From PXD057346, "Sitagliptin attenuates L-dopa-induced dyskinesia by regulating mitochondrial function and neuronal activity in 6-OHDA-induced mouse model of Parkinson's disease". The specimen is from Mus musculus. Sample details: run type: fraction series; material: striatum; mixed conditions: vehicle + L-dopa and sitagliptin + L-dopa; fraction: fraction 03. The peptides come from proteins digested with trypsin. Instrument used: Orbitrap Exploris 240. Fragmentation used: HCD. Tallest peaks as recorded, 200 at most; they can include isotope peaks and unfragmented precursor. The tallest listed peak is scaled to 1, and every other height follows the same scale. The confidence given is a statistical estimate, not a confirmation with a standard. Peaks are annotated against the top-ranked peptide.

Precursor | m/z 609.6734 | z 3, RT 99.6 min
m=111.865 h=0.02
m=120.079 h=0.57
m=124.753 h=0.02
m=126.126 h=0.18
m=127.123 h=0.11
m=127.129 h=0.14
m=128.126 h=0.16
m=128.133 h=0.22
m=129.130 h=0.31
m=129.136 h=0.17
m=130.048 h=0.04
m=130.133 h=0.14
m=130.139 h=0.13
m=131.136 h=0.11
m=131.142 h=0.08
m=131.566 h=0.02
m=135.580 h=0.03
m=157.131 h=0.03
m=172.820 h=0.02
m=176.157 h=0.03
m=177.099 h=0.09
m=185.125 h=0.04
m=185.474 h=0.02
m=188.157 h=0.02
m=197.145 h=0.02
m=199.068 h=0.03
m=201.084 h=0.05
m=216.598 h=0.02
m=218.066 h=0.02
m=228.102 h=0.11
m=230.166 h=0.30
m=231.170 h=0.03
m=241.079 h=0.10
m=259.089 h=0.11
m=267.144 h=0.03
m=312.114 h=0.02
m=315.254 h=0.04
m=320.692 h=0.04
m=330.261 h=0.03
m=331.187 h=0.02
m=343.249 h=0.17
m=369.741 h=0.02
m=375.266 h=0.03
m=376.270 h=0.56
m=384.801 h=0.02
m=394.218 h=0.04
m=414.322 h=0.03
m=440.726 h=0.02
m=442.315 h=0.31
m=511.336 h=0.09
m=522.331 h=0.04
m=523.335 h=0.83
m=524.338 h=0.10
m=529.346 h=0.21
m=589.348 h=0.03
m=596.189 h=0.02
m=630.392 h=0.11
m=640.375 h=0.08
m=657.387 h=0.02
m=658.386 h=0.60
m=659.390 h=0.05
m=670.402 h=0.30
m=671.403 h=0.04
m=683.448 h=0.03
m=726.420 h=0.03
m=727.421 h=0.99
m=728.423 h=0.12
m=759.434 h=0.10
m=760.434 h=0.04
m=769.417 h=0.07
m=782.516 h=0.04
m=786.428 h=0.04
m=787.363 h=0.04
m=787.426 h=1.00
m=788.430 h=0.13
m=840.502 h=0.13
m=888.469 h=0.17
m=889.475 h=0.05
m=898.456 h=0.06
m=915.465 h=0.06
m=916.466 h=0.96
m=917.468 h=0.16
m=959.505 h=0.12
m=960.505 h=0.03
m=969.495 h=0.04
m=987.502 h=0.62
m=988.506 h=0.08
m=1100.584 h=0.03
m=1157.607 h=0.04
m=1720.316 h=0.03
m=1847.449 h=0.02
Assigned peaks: 376.270 is y1, 523.335 is y2, 670.402 is y3, 727.421 is y4, 840.502 is y5, 343.249 is b1, 442.315 is b2, 529.346 is b3, 658.386 is b4, 787.426 is b5, 916.466 is b6, 987.502 is b7, 1100.584 is b8, 1157.607 is b9, 511.336 is b3-H2O, 640.375 is b4-H2O, 769.417 is b5-H2O, 898.456 is b6-H2O, 969.495 is b7-H2O, 315.254 is a1, 414.322 is a2, 630.392 is a4, 759.434 is a5, 888.469 is a6, 959.505 is a7, 157.131 is int(AL-CO), 185.125 is int(AL), 201.084 is int(EA), 241.079 is int(EE-H2O), 259.089 is int(EE), 120.079 is Imm-F, 230.166 is intact tag, 126.126 is reporter, 127.123 is reporter, 127.129 is reporter, 128.126 is reporter, 128.133 is reporter, 129.130 is reporter, 129.136 is reporter, 130.133 is reporter, 130.139 is reporter, 131.136 is reporter, 131.142 is reporter, 231.170 is intact tag isotope, 524.338 is y2 isotope, 659.390 is b4 isotope, 671.403 is y3 isotope, 728.423 is y4 isotope, 760.434 is a5 isotope, 788.430 is b5 isotope, 889.475 is a6 isotope, 917.468 is b6 isotope, 960.505 is a7 isotope, 988.506 is b7 isotope
Likeliest peptide: (+229.16)-LVSEEEALGFFK(+229.16), secure, 99%
Modifications: a TMT 6/10/11-plex tag on the N-terminus and a TMT 6/10/11-plex tag on K12
Elemental formula: C80[13C]8H137N15[15N]2O24
Calculated monoisotopic mass: 1826.0231 Da
Mass error: -13.5 ppm
Backbone bonds with an ion: 11 of 11
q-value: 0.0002
Protein: Pseudouridylate synthase PUS7L (Pus7l, Q8CE46)
Position in protein: 210-221
Protein's organism: Mus musculus
Residues the ladder does not order: none